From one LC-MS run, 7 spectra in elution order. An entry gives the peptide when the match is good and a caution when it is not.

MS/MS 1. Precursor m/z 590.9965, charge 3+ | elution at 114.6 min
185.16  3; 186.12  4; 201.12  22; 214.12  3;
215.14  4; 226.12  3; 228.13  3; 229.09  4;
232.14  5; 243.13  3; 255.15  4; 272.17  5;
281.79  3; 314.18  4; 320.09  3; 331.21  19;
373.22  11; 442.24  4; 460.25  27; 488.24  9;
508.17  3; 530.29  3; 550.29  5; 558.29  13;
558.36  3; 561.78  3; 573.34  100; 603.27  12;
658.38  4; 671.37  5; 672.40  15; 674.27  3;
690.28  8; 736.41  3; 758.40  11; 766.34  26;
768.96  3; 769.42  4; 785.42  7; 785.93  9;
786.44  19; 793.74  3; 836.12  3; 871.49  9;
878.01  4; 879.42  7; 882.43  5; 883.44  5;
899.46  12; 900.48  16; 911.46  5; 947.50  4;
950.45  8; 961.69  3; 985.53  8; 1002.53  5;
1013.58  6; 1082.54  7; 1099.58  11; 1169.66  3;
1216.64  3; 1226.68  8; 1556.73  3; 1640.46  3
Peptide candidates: {"TVTDKGGVINNVLEVGR": 0.99}
Precursor mass error: +2.3 ppm
Protein: Small ribosomal subunit protein bS6 (rpsF, Q8KAM1)
Measured neutral mass: 1769.968 Da
Fragment annotation:
185.16  3 = unknown; 186.12  4 = int. KG; 201.12  22 = b2; 214.12  3 = int. NV;
215.14  4 = int. LE-CO; 226.12  3 = unknown; 228.13  3 = int. IN; 229.09  4 = int. NN;
232.14  5 = y2; 243.13  3 = int. LE; 255.15  4 = unknown; 272.17  5 = unknown;
281.79  3 = unknown; 314.18  4 = y3-NH3; 320.09  3 = unknown; 331.21  19 = y3;
373.22  11 = unknown; 442.24  4 = y4-H2O; 460.25  27 = y4; 488.24  9 = unknown;
508.17  3 = unknown; 530.29  3 = unknown; 550.29  5 = b11²⁺; 558.29  13 = unknown;
558.36  3 = unknown; 561.78  3 = unknown; 573.34  100 = y5; 603.27  12 = unknown;
658.38  4 = unknown; 671.37  5 = unknown; 672.40  15 = y6; 674.27  3 = unknown;
690.28  8 = unknown; 736.41  3 = unknown; 758.40  11 = b8; 766.34  26 = unknown;
768.96  3 = unknown; 769.42  4 = y7-NH3; 785.42  7 = unknown; 785.93  9 = y15²⁺;
786.44  19 = y7; 793.74  3 = unknown; 836.12  3 = unknown; 871.49  9 = b9;
878.01  4 = unknown; 879.42  7 = unknown; 882.43  5 = unknown; 883.44  5 = unknown;
899.46  12 = unknown; 900.48  16 = y8; 911.46  5 = unknown; 947.50  4 = unknown;
950.45  8 = unknown; 961.69  3 = unknown; 985.53  8 = b10; 1002.53  5 = unknown;
1013.58  6 = y9; 1082.54  7 = b11-NH3; 1099.58  11 = b11; 1169.66  3 = y11;
1216.64  3 = unknown; 1226.68  8 = y12; 1556.73  3 = unknown; 1640.46  3 = unknown

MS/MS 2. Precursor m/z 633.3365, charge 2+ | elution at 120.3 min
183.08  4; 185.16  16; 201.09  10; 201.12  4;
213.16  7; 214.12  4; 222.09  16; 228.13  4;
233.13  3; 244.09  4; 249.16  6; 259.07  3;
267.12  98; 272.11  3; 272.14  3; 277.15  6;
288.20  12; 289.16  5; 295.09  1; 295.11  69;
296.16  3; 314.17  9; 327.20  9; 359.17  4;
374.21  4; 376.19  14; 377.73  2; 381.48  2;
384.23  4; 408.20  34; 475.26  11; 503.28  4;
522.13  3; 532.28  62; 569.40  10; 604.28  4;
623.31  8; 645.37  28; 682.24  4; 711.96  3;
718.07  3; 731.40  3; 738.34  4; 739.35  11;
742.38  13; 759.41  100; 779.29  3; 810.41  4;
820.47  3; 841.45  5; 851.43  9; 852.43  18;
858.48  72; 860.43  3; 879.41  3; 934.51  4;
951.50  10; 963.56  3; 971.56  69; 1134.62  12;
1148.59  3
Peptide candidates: {"MYLVNLGVSGGR": 0.99}
Precursor mass error: -1.1 ppm
Protein: Peptidoglycan-associated lipoprotein (pal, Q8KEP8)
Measured neutral mass: 1264.658 Da
Fragment annotation:
183.08  4 = unknown; 185.16  16 = int. LV-CO; 201.09  10 = unknown; 201.12  4 = unknown;
213.16  7 = int. LV; 214.12  4 = int. VN; 222.09  16 = unknown; 228.13  4 = int. NL;
233.13  3 = unknown; 244.09  4 = unknown; 249.16  6 = int. YL-CO; 259.07  3 = unknown;
267.12  98 = a2; 272.11  3 = unknown; 272.14  3 = y3-NH3; 277.15  6 = int. YL;
288.20  12 = unknown; 289.16  5 = y3; 295.09  1 = unknown; 295.11  69 = b2;
296.16  3 = unknown; 314.17  9 = unknown; 327.20  9 = int. LVN; 359.17  4 = y4-NH3;
374.21  4 = unknown; 376.19  14 = y4; 377.73  2 = unknown; 381.48  2 = unknown;
384.23  4 = int. VNLG; 408.20  34 = b3; 475.26  11 = y5; 503.28  4 = unknown;
522.13  3 = unknown; 532.28  62 = y6; 569.40  10 = unknown; 604.28  4 = b5-NH3;
623.31  8 = unknown; 645.37  28 = y7; 682.24  4 = unknown; 711.96  3 = unknown;
718.07  3 = unknown; 731.40  3 = unknown; 738.34  4 = unknown; 739.35  11 = unknown;
742.38  13 = y8-NH3; 759.41  100 = y8; 779.29  3 = unknown; 810.41  4 = unknown;
820.47  3 = unknown; 841.45  5 = y9-NH3; 851.43  9 = unknown; 852.43  18 = unknown;
858.48  72 = y9; 860.43  3 = unknown; 879.41  3 = unknown; 934.51  4 = unknown;
951.50  10 = unknown; 963.56  3 = unknown; 971.56  69 = y10; 1134.62  12 = y11;
1148.59  3 = unknown

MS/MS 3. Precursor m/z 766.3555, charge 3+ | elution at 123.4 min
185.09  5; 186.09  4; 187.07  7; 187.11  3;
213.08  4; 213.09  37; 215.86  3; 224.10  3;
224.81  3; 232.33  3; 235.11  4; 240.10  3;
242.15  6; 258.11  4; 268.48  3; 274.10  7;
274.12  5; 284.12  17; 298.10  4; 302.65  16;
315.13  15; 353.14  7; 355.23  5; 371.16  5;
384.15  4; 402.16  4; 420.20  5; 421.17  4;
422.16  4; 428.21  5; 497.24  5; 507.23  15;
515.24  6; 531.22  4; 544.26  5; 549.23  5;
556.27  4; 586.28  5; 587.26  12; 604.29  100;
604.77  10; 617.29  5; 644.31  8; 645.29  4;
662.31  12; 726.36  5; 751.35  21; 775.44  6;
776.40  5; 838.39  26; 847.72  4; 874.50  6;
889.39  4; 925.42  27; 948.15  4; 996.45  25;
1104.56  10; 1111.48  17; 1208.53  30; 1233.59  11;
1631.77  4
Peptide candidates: {"FSGEQLIQGEPDASSFPSGGMR": 0.99}
Precursor mass error: +0.7 ppm
Protein: Glutamine synthetase (glnA, Q8KCK4)
Measured neutral mass: 2296.045 Da
Fragment annotation:
185.09  5 = int. PS; 186.09  4 = int. QG; 187.07  7 = int. GE; 187.11  3 = unknown;
213.08  4 = unknown; 213.09  37 = int. PD; 215.86  3 = unknown; 224.10  3 = unknown;
224.81  3 = unknown; 232.33  3 = unknown; 235.11  4 = b2; 240.10  3 = int. EQ-H2O;
242.15  6 = int. QL; 258.11  4 = int. EQ; 268.48  3 = unknown; 274.10  7 = int. SGE;
274.12  5 = b3-H2O; 284.12  17 = int. GEP; 298.10  4 = unknown; 302.65  16 = y6²⁺;
315.13  15 = int. GEQ; 353.14  7 = unknown; 355.23  5 = int. QLI; 371.16  5 = int. PDAS;
384.15  4 = unknown; 402.16  4 = int. SGEQ; 420.20  5 = y4; 421.17  4 = b4;
422.16  4 = unknown; 428.21  5 = int. GEQL; 497.24  5 = unknown; 507.23  15 = y5;
515.24  6 = unknown; 531.22  4 = b5-H2O; 544.26  5 = unknown; 549.23  5 = b5;
556.27  4 = unknown; 586.28  5 = y6-H2O; 587.26  12 = y6-NH3; 604.29  100 = y6;
604.77  10 = y12²⁺; 617.29  5 = unknown; 644.31  8 = b6-H2O; 645.29  4 = b6-NH3;
662.31  12 = b6; 726.36  5 = unknown; 751.35  21 = y7; 775.44  6 = unknown;
776.40  5 = unknown; 838.39  26 = y8; 847.72  4 = unknown; 874.50  6 = unknown;
889.39  4 = unknown; 925.42  27 = y9; 948.15  4 = unknown; 996.45  25 = y10;
1104.56  10 = unknown; 1111.48  17 = y11; 1208.53  30 = y12; 1233.59  11 = unknown;
1631.77  4 = unknown
Looks chimeric with: VSIEDDVISISAER, 2+, precursor 766.89. Ions: b2 187.11, b5 544.26, y8 874.50, y10 1104.56, y11 1233.59

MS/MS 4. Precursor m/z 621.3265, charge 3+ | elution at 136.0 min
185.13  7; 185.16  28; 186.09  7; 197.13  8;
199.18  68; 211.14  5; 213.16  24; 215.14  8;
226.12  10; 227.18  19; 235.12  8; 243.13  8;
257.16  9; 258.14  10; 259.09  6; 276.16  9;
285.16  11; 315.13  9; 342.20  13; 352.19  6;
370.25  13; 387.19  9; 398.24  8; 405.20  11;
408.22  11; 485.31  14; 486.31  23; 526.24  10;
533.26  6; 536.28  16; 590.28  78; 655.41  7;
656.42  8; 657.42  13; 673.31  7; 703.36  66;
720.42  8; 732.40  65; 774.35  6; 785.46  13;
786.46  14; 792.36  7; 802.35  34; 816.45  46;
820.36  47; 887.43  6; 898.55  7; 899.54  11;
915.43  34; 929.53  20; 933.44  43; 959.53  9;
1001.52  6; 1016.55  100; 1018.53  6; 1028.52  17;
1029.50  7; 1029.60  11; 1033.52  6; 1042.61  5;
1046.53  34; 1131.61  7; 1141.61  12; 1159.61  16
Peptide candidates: {"ESGNRFEILLIGQEEK": 0.99}
Precursor mass error: -0.3 ppm
Protein: Phosphate acyltransferase (plsX, Q8KAP3)
Measured neutral mass: 1860.958 Da
Fragment annotation:
185.13  7 = unknown; 185.16  28 = unknown; 186.09  7 = int. GQ; 197.13  8 = unknown;
199.18  68 = int. IL-CO; 211.14  5 = unknown; 213.16  24 = unknown; 215.14  8 = int. EI-CO;
226.12  10 = unknown; 227.18  19 = int. IL; 235.12  8 = unknown; 243.13  8 = int. EI;
257.16  9 = unknown; 258.14  10 = y2-H2O; 259.09  6 = int. EE; 276.16  9 = y2;
285.16  11 = unknown; 315.13  9 = int. GQE; 342.20  13 = unknown; 352.19  6 = y6²⁺;
370.25  13 = unknown; 387.19  9 = y3-H2O; 398.24  8 = unknown; 405.20  11 = y3;
408.22  11 = unknown; 485.31  14 = unknown; 486.31  23 = unknown; 526.24  10 = b5-H2O;
533.26  6 = y4; 536.28  16 = unknown; 590.28  78 = y5; 655.41  7 = unknown;
656.42  8 = unknown; 657.42  13 = unknown; 673.31  7 = b6-H2O; 703.36  66 = y6;
720.42  8 = unknown; 732.40  65 = unknown; 774.35  6 = unknown; 785.46  13 = unknown;
786.46  14 = unknown; 792.36  7 = a7; 802.35  34 = b7-H2O; 816.45  46 = y7;
820.36  47 = b7; 887.43  6 = unknown; 898.55  7 = unknown; 899.54  11 = unknown;
915.43  34 = b8-H2O; 929.53  20 = y8; 933.44  43 = b8; 959.53  9 = unknown;
1001.52  6 = unknown; 1016.55  100 = unknown; 1018.53  6 = a9; 1028.52  17 = b9-H2O;
1029.50  7 = b9-NH3; 1029.60  11 = unknown; 1033.52  6 = unknown; 1042.61  5 = y9;
1046.53  34 = b9; 1131.61  7 = a10; 1141.61  12 = b10-H2O; 1159.61  16 = b10

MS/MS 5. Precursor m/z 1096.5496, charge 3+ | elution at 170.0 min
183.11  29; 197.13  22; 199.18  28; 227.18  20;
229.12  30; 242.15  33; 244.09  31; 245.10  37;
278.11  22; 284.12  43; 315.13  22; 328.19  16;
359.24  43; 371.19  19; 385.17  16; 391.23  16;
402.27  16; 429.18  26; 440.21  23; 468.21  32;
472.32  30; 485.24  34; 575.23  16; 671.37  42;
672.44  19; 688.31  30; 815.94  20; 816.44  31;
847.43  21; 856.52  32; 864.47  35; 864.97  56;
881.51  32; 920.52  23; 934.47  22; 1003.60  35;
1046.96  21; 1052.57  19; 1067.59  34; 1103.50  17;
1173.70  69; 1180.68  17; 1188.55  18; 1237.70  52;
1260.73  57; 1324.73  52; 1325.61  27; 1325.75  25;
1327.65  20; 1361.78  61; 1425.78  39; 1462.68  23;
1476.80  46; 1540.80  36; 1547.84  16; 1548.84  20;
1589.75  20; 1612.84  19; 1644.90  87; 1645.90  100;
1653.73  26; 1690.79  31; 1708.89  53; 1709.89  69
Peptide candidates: {"QWYNIQADLPSPM[Oxidation]PPPVGLDGNPIGPDALAK": 0.60, "another sequence or form": 0.40}
Measured neutral mass: 3286.627 Da
Fragment annotation:
183.11  29 = unknown; 197.13  22 = unknown; 199.18  28 = unknown; 227.18  20 = unknown;
229.12  30 = unknown; 242.15  33 = unknown; 244.09  31 = unknown; 245.10  37 = unknown;
278.11  22 = unknown; 284.12  43 = unknown; 315.13  22 = unknown; 328.19  16 = unknown;
359.24  43 = unknown; 371.19  19 = unknown; 385.17  16 = unknown; 391.23  16 = unknown;
402.27  16 = y4; 429.18  26 = unknown; 440.21  23 = unknown; 468.21  32 = unknown;
472.32  30 = unknown; 485.24  34 = unknown; 575.23  16 = b4-NH3; 671.37  42 = y7;
672.44  19 = unknown; 688.31  30 = b5-NH3; 815.94  20 = y17²⁺; 816.44  31 = y17²⁺ isotope;
847.43  21 = unknown; 856.52  32 = unknown; 864.47  35 = y18²⁺; 864.97  56 = y18²⁺ isotope;
881.51  32 = y9; 920.52  23 = unknown; 934.47  22 = unknown; 1003.60  35 = unknown;
1046.96  21 = unknown; 1052.57  19 = y11; 1067.59  34 = unknown; 1103.50  17 = unknown;
1173.70  69 = unknown; 1180.68  17 = unknown; 1188.55  18 = unknown; 1237.70  52 = unknown;
1260.73  57 = unknown; 1324.73  52 = unknown; 1325.61  27 = unknown; 1325.75  25 = unknown;
1327.65  20 = unknown; 1361.78  61 = unknown; 1425.78  39 = unknown; 1462.68  23 = unknown;
1476.80  46 = unknown; 1540.80  36 = unknown; 1547.84  16 = unknown; 1548.84  20 = unknown;
1589.75  20 = unknown; 1612.84  19 = unknown; 1644.90  87 = unknown; 1645.90  100 = unknown;
1653.73  26 = unknown; 1690.79  31 = unknown; 1708.89  53 = unknown; 1709.89  69 = unknown

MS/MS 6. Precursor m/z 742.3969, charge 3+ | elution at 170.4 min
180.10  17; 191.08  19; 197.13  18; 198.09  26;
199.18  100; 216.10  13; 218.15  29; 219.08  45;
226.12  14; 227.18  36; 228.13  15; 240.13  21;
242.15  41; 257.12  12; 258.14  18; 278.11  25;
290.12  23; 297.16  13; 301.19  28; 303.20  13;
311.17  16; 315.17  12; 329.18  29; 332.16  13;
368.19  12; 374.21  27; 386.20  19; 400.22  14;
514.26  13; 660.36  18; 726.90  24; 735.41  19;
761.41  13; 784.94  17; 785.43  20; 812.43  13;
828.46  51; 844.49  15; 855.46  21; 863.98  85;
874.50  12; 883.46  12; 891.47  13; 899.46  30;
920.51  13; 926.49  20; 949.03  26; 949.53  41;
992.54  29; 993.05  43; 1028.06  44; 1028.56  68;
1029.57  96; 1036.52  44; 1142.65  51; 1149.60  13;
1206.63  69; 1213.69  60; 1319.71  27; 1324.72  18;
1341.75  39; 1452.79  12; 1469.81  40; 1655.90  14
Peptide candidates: {"LIM[Oxidation]AAYNLLGLHNYFTAGVK": 0.99}
Precursor mass error: -1.2 ppm
Protein: Ribosome-binding ATPase YchF (ychF, Q8KFN7)
Measured neutral mass: 2224.169 Da
Fragment annotation:
180.10  17 = unknown; 191.08  19 = unknown; 197.13  18 = unknown; 198.09  26 = unknown;
199.18  100 = a2; 216.10  13 = unknown; 218.15  29 = unknown; 219.08  45 = unknown;
226.12  14 = unknown; 227.18  36 = b2; 228.13  15 = int. AGV; 240.13  21 = unknown;
242.15  41 = unknown; 257.12  12 = unknown; 258.14  18 = unknown; 278.11  25 = unknown;
290.12  23 = int. M[Oxidation]AA; 297.16  13 = unknown; 301.19  28 = unknown; 303.20  13 = y3;
311.17  16 = unknown; 315.17  12 = unknown; 329.18  29 = unknown; 332.16  13 = int. IM[Oxidation]A;
368.19  12 = unknown; 374.21  27 = b3; 386.20  19 = unknown; 400.22  14 = unknown;
514.26  13 = unknown; 660.36  18 = y12²⁺; 726.90  24 = unknown; 735.41  19 = unknown;
761.41  13 = unknown; 784.94  17 = unknown; 785.43  20 = unknown; 812.43  13 = unknown;
828.46  51 = unknown; 844.49  15 = unknown; 855.46  21 = y15²⁺; 863.98  85 = unknown;
874.50  12 = unknown; 883.46  12 = unknown; 891.47  13 = unknown; 899.46  30 = y8;
920.51  13 = unknown; 926.49  20 = unknown; 949.03  26 = unknown; 949.53  41 = unknown;
992.54  29 = unknown; 993.05  43 = unknown; 1028.06  44 = unknown; 1028.56  68 = unknown;
1029.57  96 = unknown; 1036.52  44 = y9; 1142.65  51 = unknown; 1149.60  13 = y10;
1206.63  69 = y11; 1213.69  60 = unknown; 1319.71  27 = y12; 1324.72  18 = unknown;
1341.75  39 = unknown; 1452.79  12 = unknown; 1469.81  40 = unknown; 1655.90  14 = unknown
Looks chimeric with: AVASGIASVQQAIGQLRDEIAK, 3+, precursor 742.41. Ions: y2 218.15, b3 242.15, b4 329.18, b5 386.20, y7 844.49, y9 1029.57, y10 1142.65, y11 1213.69, y12 1341.75, y13 1469.81, y15 1655.90

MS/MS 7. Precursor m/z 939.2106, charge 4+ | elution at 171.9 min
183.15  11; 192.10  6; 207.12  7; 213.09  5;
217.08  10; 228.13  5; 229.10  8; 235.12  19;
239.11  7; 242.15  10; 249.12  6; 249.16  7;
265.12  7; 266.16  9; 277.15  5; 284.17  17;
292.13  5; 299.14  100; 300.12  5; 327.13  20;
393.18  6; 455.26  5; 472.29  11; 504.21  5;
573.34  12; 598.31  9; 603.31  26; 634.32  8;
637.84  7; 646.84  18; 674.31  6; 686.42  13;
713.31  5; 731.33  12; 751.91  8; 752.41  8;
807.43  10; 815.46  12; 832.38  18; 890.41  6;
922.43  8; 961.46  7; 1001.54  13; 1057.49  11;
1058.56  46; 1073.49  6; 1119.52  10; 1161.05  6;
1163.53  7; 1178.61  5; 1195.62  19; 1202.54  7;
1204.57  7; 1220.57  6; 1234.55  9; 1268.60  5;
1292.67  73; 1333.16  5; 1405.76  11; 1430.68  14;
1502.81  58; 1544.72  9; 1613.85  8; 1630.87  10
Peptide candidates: {"YYTDTFGIEAHTFTAEYIQPLPHGWEITPTVR": 0.90}
Precursor mass error: -0.5 ppm
Protein: DUF3570 domain-containing protein (CT1073, Q8KDH7)
Measured neutral mass: 3752.813 Da
Fragment annotation:
183.15  11 = unknown; 192.10  6 = unknown; 207.12  7 = int. PH-CO; 213.09  5 = unknown;
217.08  10 = int. TD; 228.13  5 = y4-NH3²⁺; 229.10  8 = unknown; 235.12  19 = int. PH;
239.11  7 = int. HT; 242.15  10 = unknown; 249.12  6 = int. TF; 249.16  7 = int. YI-CO;
265.12  7 = int. YT; 266.16  9 = unknown; 277.15  5 = int. YI; 284.17  17 = unknown;
292.13  5 = unknown; 299.14  100 = a2; 300.12  5 = unknown; 327.13  20 = b2;
393.18  6 = unknown; 455.26  5 = y4-NH3; 472.29  11 = y4; 504.21  5 = unknown;
573.34  12 = y5; 598.31  9 = y10²⁺; 603.31  26 = unknown; 634.32  8 = unknown;
637.84  7 = y11-H2O²⁺; 646.84  18 = y11²⁺; 674.31  6 = unknown; 686.42  13 = y6;
713.31  5 = unknown; 731.33  12 = unknown; 751.91  8 = y13²⁺; 752.41  8 = y13²⁺ isotope;
807.43  10 = y14-NH3²⁺; 815.46  12 = y7; 832.38  18 = unknown; 890.41  6 = unknown;
922.43  8 = unknown; 961.46  7 = unknown; 1001.54  13 = y8; 1057.49  11 = unknown;
1058.56  46 = y9; 1073.49  6 = unknown; 1119.52  10 = unknown; 1161.05  6 = unknown;
1163.53  7 = unknown; 1178.61  5 = y10-NH3; 1195.62  19 = y10; 1202.54  7 = unknown;
1204.57  7 = unknown; 1220.57  6 = unknown; 1234.55  9 = unknown; 1268.60  5 = unknown;
1292.67  73 = y11; 1333.16  5 = unknown; 1405.76  11 = y12; 1430.68  14 = unknown;
1502.81  58 = y13; 1544.72  9 = unknown; 1613.85  8 = y14-NH3; 1630.87  10 = y14
Looks chimeric with: IGATYQLVQNMTLGATYFHVNPVDSSLTGSTSDHK, 4+, precursor 938.96. Ions: b3 242.15, y2 284.17, b6 634.32, y6 674.31, y7 731.33, y8 832.38, y11 1119.52, y12 1234.55, y14 1430.68, y15 1544.72

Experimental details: Taxonomy: Chlorobaculum tepidum TLS. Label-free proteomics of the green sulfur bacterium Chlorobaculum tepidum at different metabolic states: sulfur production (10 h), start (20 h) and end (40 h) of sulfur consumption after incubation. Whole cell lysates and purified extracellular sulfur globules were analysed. The sample: material: whole cell lysate; time: 20 hours post incubation. Proteolysis: trypsin. Frag. method: HCD.